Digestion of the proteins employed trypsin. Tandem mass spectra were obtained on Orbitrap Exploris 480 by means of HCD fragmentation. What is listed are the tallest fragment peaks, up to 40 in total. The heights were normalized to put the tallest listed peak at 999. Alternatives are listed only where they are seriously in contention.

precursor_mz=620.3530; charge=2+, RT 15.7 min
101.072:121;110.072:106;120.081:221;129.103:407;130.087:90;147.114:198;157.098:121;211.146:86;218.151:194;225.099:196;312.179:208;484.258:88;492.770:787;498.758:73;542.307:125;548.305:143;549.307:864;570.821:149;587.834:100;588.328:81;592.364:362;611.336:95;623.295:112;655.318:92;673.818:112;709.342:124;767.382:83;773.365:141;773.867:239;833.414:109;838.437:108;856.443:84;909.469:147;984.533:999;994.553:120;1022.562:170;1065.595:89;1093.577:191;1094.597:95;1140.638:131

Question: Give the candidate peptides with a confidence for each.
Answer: VGVPDRPGMIAK
Certainty: 0.99

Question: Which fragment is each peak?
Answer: 984.533 (y9), 492.770 (y9++), 129.103 (a2), 147.114 (y1), 218.151 (y2), 1093.577 (b11), 1022.562 (b10), 570.821 (y11++), 909.469 (b9), 1140.638 (y11), 542.307 (y10++), 157.098 (b2), 994.553 (a10), 611.336 (prec-H2O++), 130.087 (y1-NH3), 1065.595 (y10-H2O), 484.258 (y9-NH3++)

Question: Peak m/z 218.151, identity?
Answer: The peak at m/z 218.151 comes from y2, that is, the last 2 residues (AK), charge 1+.

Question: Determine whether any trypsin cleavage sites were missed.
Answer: No site was missed.

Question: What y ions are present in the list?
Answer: y1, y2, y9, y10 and y11.

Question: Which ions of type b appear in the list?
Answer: b2, b9, b10 and b11.